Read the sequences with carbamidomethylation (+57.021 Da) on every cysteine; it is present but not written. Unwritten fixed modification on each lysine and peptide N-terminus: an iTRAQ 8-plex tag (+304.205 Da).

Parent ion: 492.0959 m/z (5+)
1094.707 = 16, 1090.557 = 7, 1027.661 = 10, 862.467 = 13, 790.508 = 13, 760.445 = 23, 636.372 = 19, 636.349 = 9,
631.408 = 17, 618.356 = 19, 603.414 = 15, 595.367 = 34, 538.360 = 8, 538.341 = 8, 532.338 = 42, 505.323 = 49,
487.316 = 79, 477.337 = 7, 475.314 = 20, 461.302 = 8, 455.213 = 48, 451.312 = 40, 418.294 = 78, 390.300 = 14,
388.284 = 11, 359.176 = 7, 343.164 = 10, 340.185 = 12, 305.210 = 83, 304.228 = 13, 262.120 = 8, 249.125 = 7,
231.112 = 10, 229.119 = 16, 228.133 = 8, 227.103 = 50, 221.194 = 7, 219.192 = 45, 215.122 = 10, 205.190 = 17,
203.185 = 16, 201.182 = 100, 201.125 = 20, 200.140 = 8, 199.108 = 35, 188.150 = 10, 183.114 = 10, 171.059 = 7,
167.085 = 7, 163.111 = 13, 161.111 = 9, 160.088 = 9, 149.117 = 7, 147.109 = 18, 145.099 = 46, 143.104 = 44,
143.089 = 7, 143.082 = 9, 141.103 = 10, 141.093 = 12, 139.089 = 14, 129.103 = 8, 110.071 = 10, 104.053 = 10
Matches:
  LGGVEFNIDLPNKK [99%]
Modified residues: only the fixed ones
Formula: C91[13C]21H186N27[15N]3O30
Calculated mass: 2455.4567 Da
Precursor error: -5.5 ppm
Bond coverage: 7 of 13
Measured neutral mass: 2455.443 Da
Fragment annotation: 451.31 = y1; 1094.71 = y4; 418.29 = b1; 475.31 = b2; 532.34 = b3; 631.41 = b4; 760.45 = b5; 390.30 = a1; 305.21 = intact tag

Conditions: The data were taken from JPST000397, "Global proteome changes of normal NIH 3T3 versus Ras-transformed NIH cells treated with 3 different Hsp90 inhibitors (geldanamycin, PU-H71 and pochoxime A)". The sample was obtained from Mus musculus. Sample details: material: cultured fibroblast cells; time: 24 h treatment; medium: DMEM with 10% fetal bovine serum; mixed in run: normal NIH-3T3 and Ras-transformed NIH-3T3 cells treated with vehicle (DMSO), geldanamycin, PU-H71 or pochoxime A. Cleaved with trypsin. Spectrometer: TripleTOF 5600.